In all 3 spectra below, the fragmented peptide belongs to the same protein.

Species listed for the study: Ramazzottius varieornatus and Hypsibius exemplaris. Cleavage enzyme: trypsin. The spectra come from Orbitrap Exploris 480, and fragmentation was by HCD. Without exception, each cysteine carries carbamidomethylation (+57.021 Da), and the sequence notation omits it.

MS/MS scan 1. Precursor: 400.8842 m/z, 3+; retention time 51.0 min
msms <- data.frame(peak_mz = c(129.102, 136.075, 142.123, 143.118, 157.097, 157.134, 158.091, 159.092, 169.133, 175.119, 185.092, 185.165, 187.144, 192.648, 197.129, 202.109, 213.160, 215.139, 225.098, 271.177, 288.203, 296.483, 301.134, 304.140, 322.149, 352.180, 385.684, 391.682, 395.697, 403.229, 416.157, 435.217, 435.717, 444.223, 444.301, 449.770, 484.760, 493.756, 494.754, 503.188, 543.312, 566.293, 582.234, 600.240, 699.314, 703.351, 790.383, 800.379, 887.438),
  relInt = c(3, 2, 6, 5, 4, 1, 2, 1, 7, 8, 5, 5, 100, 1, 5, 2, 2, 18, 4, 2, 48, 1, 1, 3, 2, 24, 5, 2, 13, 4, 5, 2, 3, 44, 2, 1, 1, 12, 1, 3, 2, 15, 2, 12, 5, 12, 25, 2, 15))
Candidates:
1. TIVPSHYDLR [firm]
Fragment ions: immonium Y (136.075), int(PS-28) (157.097), y1-17 (158.091), y1 (175.119), int(PS) (185.092), int(IV-28) (185.165), a2 (187.144), b2-18 (197.129), int(IV) (213.160), b2 (215.139), int(SH) (225.098), y2-17 (271.177), y2 (288.203), y7(3+) (296.483), int(PSH-18) (304.140), int(PSH) (322.149), y5(2+) (352.180), y6(2+) (395.697), y3 (403.229), int(HYD) (416.157), y7-18(2+) (435.217), y7-18(2+) M+1 (435.717), y7(2+) (444.223), y8(2+) (493.756), int(SHYD) (503.188), y4 (566.293), int(PSHYD) (600.240), y5 (703.351), y6 (790.383), y7 (887.438)

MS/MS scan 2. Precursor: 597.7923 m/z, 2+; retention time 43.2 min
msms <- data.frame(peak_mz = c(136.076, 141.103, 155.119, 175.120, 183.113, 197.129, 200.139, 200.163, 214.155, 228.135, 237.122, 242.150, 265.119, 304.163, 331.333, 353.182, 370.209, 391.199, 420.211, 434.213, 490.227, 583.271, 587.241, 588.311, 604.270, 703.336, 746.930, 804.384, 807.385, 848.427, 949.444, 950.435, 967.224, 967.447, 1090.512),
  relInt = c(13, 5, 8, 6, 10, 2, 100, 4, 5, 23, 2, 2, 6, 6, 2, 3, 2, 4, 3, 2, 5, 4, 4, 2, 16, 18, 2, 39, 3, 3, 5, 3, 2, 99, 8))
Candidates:
1. NIYTVNGEER [firm]
Fragment ions: immonium Y (136.076), y1 (175.120), a2 (200.139), b2 (228.135), int(YT-28) (237.122), int(YT) (265.119), y2 (304.163), b3 (391.199), y4 (490.227), y5-17 (587.241), y5 (604.270), y6 (703.336), y7 (804.384), y8-18 (949.444), y8 (967.447)

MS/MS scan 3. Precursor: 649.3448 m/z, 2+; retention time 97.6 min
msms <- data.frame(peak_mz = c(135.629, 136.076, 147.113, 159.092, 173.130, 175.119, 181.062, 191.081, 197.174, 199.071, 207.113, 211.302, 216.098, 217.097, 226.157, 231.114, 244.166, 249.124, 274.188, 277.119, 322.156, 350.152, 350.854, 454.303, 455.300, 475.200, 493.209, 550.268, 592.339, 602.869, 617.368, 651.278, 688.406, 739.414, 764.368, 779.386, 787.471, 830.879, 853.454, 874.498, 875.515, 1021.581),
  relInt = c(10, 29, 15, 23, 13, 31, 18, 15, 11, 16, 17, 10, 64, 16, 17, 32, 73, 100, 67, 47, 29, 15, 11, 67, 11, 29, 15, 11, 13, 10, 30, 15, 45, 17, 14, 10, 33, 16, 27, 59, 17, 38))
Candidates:
1. EFFSVAYPLPK [firm]
Fragment ions: immonium Y (136.076), y1 (147.113), y2-18 (226.157), y2 (244.166), a2 (249.124), b2 (277.119), y4 (454.303), b4-18 (493.209), y5 (617.368), y6 (688.406), y7 (787.471), y8 (874.498), y9 (1021.581)

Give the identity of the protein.
Aminopeptidase (RvY_13252-1, A0A1D1VRB1, Ramazzottius varieornatus).

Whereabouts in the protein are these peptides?
TIVPSHYDLR (106-115), NIYTVNGEER (211-220), EFFSVAYPLPK (342-352).

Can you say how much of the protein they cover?
They account for 31 of the protein's 965 residues (3%).